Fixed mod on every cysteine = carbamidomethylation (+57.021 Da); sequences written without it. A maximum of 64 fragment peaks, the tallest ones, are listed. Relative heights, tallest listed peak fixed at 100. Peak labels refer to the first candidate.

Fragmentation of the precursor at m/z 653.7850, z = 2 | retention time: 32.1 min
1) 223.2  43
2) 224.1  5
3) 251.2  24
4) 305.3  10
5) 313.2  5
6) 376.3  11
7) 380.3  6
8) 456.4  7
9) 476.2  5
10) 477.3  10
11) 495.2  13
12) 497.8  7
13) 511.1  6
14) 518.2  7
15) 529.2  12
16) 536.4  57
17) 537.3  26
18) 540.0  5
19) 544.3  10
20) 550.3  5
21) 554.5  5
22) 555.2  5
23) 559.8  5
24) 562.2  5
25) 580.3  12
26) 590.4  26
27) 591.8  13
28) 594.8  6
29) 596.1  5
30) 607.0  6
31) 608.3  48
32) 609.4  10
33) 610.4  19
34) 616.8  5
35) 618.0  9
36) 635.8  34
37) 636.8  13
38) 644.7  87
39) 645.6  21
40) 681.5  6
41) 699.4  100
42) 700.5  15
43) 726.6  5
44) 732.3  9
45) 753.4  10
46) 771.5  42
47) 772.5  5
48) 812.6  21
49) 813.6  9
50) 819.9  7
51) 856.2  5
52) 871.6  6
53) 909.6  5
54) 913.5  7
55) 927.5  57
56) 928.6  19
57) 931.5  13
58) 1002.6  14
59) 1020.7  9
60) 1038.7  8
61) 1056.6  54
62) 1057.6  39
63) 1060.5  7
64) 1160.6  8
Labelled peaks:
305.3,y3
376.3,y4
536.4,y5
699.4,y6
812.6,y7
927.5,y8
1056.6,y9
529.2,y9++
610.4,y10++
251.2,b2
380.3,b3
495.2,b4
608.3,b5
771.5,b6
931.5,b7
1002.6,b8
1160.6,b10
681.5,y6-H2O
909.6,y8-H2O
1038.7,y9-H2O
477.3,b4-H2O
590.4,b5-H2O
753.4,b6-H2O
913.5,b7-H2O
223.2,a2
644.7,parent-H2O++
537.3,y5 iso1
609.4,b5 iso1
700.5,y6 iso1
772.5,b6 iso1
813.6,y7 iso1
928.6,y8 iso1
1057.6,y9 iso1
Leading candidate: SYEDLYCAGTK (0.99)
Modified residues: only the fixed ones
Formula: C56H83N13O21S
Mass error: +0.6 ppm
Explained intensity: 77%
Backbone bonds with an ion: 9 of 10
Species: Acanthamoeba castellanii
Neutral mass: 1305.555 Da
Order not fixed by the main ion series: G9-T10

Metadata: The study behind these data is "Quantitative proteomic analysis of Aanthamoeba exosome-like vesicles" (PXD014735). The biological source of the sample is Acanthamoeba castellanii. EVs isolated from cell-free PYG culture medium by centrifugation and exosome isolation reagent; 10 µg protein reduced, alkylated, trypsin digested in solution, desalted; nanoLC-LTQ-Orbitrap, CID, label-free. Protease: trypsin. These are CID spectra acquired on LTQ Orbitrap. Fragment m/z values are accurate only to about 0.5.